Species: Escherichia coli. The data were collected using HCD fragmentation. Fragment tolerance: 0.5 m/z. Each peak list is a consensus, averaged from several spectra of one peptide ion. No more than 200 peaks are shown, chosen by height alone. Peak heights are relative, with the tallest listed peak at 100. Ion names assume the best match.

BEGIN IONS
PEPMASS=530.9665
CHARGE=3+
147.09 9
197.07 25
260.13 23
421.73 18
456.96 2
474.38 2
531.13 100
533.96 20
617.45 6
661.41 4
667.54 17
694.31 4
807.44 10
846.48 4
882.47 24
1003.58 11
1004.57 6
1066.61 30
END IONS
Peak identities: 147.09 = y1 +K, 260.13 = y2 +L, 617.45 = y5 +LED, 882.47 = y8 +GAH, 1066.61 = y10 +LA, 533.96 = y10++, 421.73 = y12+++ +PV, 667.54 = y13++ +A, 807.44 = y7-H2O
ID: SGIAPVLAGAHLEDLK
Reliability: 90%
PTMs: none
Molecular formula: C71H119N19O22
Calculated mass: 1589.8777 Da
Explained intensity: 50%
Bonds covered: 7 of 15
Protein: NADH-quinone oxidoreductase subunit G (nuoG, P33602)
Protein positions: 889-904
Species: Escherichia coli